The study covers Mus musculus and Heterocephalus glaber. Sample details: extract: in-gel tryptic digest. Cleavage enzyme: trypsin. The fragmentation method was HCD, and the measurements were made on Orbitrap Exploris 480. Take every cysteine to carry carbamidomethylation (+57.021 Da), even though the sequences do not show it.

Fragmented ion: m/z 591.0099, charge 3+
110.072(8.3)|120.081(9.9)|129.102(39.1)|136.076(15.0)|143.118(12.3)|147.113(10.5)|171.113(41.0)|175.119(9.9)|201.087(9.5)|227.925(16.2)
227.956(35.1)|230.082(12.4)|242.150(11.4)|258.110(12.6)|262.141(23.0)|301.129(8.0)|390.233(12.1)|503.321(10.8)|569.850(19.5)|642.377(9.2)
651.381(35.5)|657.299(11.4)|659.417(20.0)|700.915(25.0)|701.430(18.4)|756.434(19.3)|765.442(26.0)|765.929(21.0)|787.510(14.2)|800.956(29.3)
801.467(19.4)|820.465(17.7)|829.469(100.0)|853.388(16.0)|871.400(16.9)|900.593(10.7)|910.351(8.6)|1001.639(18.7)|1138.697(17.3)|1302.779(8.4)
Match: LGAEVYHTLKGVIKDK
Chance of being right: 0.99
Modifications: none | Formula: C81H135N21O23 | Intensity explained: 74%
Assigned peaks:
110.072(8.3) "immonium H"|120.081(9.9) "unassigned"|129.102(39.1) "y1-H2O"|136.076(15.0) "immonium Y"|143.118(12.3) "a2"|147.113(10.5) "y1"|171.113(41.0) "b2"|175.119(9.9) "unassigned"|201.087(9.5) "internal-AE"|227.925(16.2) "unassigned"
227.956(35.1) "unassigned"|230.082(12.4) "unassigned"|242.150(11.4) "b3"|258.110(12.6) "internal-GAE"|262.141(23.0) "y2"|301.129(8.0) "internal-YH"|390.233(12.1) "y3"|503.321(10.8) "y4"|569.850(19.5) "y10 2+"|642.377(9.2) "y6-NH3"
651.381(35.5) "y11 2+"|657.299(11.4) "unassigned"|659.417(20.0) "y6"|700.915(25.0) "y12 2+"|701.430(18.4) "unassigned"|756.434(19.3) "y13-H2O 2+"|765.442(26.0) "y13 2+"|765.929(21.0) "unassigned"|787.510(14.2) "y7"|800.956(29.3) "y14 2+"
801.467(19.4) "unassigned"|820.465(17.7) "y15-H2O 2+"|829.469(100.0) "y15 2+"|853.388(16.0) "unassigned"|871.400(16.9) "unassigned"|900.593(10.7) "y8"|910.351(8.6) "unassigned"|1001.639(18.7) "y9"|1138.697(17.3) "y10"|1302.779(8.4) "unassigned"